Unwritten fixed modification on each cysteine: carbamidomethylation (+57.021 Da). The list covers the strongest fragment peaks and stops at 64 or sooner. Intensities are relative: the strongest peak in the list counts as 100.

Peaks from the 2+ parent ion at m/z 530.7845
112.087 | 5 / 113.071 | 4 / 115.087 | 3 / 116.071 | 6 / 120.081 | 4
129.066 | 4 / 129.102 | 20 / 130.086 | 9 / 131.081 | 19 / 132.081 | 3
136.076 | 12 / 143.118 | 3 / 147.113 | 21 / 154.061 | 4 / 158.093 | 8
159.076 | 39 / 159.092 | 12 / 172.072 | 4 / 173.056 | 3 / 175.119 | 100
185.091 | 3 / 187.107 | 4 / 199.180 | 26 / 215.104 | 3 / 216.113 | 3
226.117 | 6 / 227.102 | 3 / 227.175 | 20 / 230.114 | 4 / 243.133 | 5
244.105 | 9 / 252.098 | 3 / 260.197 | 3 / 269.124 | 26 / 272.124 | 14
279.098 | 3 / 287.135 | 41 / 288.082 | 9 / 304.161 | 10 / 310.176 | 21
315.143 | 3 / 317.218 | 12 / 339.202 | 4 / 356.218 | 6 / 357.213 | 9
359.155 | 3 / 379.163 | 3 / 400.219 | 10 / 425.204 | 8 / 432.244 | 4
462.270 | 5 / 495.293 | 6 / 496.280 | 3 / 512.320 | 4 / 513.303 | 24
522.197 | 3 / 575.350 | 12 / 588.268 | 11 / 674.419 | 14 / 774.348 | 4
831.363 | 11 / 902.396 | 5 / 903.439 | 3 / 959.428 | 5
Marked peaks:
m/z 175.119: y1
m/z 674.419: y6
m/z 575.350: y5
m/z 288.082: b3
m/z 158.093: y1-NH3
m/z 112.087: Imm-R-NH3
m/z 462.270: y4
m/z 173.056: b2
Candidates:
* GN(deam)DVVISTVR [0.98]
Modifications: deamidation on N2
Calculated monoisotopic mass: 1059.5560 Da
Backbone bonds with an ion: 6 of 9
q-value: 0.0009
Protein: NAD-dependent epimerase/dehydratase (Rmet_2094, Q1LLK3)
Species: Cupriavidus metallidurans
Order not shown by the fragments: G1-N2, S7-V9

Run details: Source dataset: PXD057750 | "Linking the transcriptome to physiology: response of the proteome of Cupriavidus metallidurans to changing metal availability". Species sampled: Cupriavidus metallidurans CH34. Sample details: medium: Tris-buffered mineral salt medium with sodium gluconate. Cleavage enzyme: trypsin. These are HCD spectra acquired on Orbitrap Exploris 480.